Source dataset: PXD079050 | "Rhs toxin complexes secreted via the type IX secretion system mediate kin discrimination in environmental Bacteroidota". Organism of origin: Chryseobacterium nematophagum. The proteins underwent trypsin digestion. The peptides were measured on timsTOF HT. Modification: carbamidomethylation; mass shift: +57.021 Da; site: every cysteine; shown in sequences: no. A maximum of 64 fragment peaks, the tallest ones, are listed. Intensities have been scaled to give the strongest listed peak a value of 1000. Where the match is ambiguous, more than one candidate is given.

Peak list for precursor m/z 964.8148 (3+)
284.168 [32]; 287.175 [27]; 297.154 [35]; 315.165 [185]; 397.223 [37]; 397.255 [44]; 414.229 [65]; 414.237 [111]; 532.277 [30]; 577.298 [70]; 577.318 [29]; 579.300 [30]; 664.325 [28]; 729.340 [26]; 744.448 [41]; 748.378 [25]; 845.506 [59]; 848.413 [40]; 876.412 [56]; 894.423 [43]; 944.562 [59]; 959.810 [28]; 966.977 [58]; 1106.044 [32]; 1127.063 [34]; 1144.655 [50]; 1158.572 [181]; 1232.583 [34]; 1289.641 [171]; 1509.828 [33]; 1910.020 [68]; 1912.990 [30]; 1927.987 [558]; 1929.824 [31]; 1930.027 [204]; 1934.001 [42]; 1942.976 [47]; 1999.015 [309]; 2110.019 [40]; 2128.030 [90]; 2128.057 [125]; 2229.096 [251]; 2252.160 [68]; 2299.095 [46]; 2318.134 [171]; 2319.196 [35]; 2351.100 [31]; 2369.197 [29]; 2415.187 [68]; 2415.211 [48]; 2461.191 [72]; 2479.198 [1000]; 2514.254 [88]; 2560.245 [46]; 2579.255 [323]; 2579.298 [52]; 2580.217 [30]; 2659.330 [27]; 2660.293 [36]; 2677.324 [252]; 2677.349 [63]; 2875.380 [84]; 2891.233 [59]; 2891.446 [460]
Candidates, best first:
1. NTVVYSTEGGM(ox)DIEHVAEVTPHLIHK, probability 99%
Formula: C126H198N34O42S
Monoisotopic mass: 2891.4124 Da
Mass error: +3.5 ppm
Share of listed intensity explained: 55%
Backbone bonds with an ion: 14 of 25
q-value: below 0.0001
Protein: Succinate--CoA ligase [ADP-forming] subunit beta (sucC, A0A3M7L5H1)
Position in protein: 130-155
Observed mass: 2891.423 Da
Order not shown by the fragments: N1-T2, G9-I13, E14-V16, A17-E18, P21-L23, H25-K26
Identified fragments: 284.168 (y2+ +HK) | 397.255 (y3+ +I) | 744.448 (y6+ +PHL) | 845.506 (y7+ +T) | 944.562 (y8+ +V) | 1144.655 (y10+ +AE) | 1509.828 (y13+ +EHV) | 1999.015 (y18+) | 2128.057 (y19+ +E) | 2229.096 (y20+ +T) | 1158.572 (y21++ +S) | 2479.198 (y22+ +Y) | 1289.641 (y23++ +V) | 2677.324 (y24+ +V) | 315.165 (b3+ +NTV) | 414.237 (b4+ +V) | 577.298 (b5+ +Y) | 664.325 (b6+ +S) | 894.423 (b8+ +TE) | 2110.019 (y19-H2O+) | 1106.044 (y20-H2O++) | 2299.095 (y21-NH3+) | 2415.211 (y22-CH4SO+) | 2461.191 (y22-H2O+) | 2514.254 (y23-CH4SO+) | 2560.245 (y23-H2O+) | 2659.330 (y24-H2O+) | 2660.293 (y24-NH3+) | 297.154 (b3-H2O+) | 876.412 (b8-H2O+) | 287.175 (a3+)